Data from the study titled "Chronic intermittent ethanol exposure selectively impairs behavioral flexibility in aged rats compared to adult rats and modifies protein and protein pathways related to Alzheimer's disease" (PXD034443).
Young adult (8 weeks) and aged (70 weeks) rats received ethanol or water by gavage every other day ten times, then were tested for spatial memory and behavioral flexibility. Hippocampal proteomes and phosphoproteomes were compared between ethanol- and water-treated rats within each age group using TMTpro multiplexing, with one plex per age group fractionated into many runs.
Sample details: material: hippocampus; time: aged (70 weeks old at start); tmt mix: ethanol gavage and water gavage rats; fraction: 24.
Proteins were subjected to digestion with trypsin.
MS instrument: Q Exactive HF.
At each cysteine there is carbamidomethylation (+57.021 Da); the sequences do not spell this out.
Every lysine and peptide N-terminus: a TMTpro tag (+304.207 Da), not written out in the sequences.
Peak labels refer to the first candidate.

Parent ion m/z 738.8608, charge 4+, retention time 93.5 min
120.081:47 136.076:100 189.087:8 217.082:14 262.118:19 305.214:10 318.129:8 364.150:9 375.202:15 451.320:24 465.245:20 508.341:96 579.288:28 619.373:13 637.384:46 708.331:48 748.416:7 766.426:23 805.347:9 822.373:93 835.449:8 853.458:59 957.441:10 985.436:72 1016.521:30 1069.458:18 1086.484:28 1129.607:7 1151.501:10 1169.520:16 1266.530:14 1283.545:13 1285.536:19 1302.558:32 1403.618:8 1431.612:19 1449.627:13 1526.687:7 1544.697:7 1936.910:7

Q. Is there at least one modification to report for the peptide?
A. The answer is no.

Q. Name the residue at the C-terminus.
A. Lysine, symbol K.

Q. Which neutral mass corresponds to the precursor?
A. With 1.00728 as the proton mass, (m/z − 1.00728) × 4 = 2951.414 Da.

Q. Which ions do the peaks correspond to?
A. 451.32 (y1 +K); 508.34 (y2 +G); 637.38 (y3 +E); 766.43 (y4 +E); 853.46 (y5 +S); 1016.52 (y6 +Y); 1129.61 (y7 +L); 465.25 (b1 +C); 579.29 (b2 +N); 708.33 (b3 +E); 822.37 (b4 +N); 985.44 (b5 +Y); 1086.48 (b6 +T); 1302.56 (b8 +TD); 1449.63 (b9 +F); 1936.91 (b13); 619.37 (y3-H2O); 748.42 (y4-H2O); 375.20 (y4-NH3++); 835.45 (y5-H2O); 805.35 (b4-NH3); 1069.46 (b6-NH3); 1169.52 (b7-H2O); 1285.54 (b8-NH3); 1431.61 (b9-H2O); 1544.70 (b10-H2O); 957.44 (a5); 189.09 (internal TD-CO); 217.08 (internal TD); 262.12 (internal FN); 318.13 (internal TTD); 364.15 (internal TDF); 120.08 (F immonium); 136.08 (Y immonium); 305.21 (tag ion)

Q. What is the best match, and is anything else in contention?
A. CNENYTTDFIFNLYSEEGK (confidence 0.99)

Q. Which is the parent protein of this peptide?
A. ATP-dependent 6-phosphofructokinase, muscle type (Pfkm, P47858), residues 631 to 649.

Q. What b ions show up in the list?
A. b1, b2, b3, b4, b5, b6, b8, b9 and b13.

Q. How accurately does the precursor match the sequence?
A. The m/z should be 738.8609 in theory, so the error is -0.1 ppm.

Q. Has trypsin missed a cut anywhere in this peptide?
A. No missed sites.